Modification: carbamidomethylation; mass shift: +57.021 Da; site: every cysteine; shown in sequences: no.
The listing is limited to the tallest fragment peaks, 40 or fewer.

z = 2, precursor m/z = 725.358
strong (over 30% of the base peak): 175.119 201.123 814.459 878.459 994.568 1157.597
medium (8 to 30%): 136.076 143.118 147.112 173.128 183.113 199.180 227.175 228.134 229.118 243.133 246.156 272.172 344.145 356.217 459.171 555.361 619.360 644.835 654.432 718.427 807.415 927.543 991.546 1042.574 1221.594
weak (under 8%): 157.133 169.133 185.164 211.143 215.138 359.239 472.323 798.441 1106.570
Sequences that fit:
1) DIDDLCVM(ox)LLAR	0.99
Formula: C60H104N16O21S2
Intensity explained: 69%
Bond coverage: 10 of 11
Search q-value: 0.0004
Precursor neutral mass: 1448.701 Da
Fragment ions: 175.119 -> y1, 199.180 -> int. LL-CO, 201.123 -> a2, 227.175 -> int. LL, 229.118 -> b2, 246.156 -> y2, 344.145 -> b3, 359.239 -> y3, 459.171 -> b4, 472.323 -> y4, 555.361 -> y5-CH4SO, 619.360 -> y5, 654.432 -> y6-CH4SO, 718.427 -> y6, 814.459 -> y7-CH4SO, 878.459 -> y7, 927.543 -> y8-CH4SO, 991.546 -> y8, 1042.574 -> y9-CH4SO, 1106.570 -> y9, 1157.597 -> y10-CH4SO, 1221.594 -> y10

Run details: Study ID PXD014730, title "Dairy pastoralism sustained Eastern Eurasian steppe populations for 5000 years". The sample: organism: Homo sapiens (ancient); material: dental calculus; extract: demineralized, SP3 protein extraction. The peptides result from digestion with trypsin. Analysis was carried out on Q Exactive.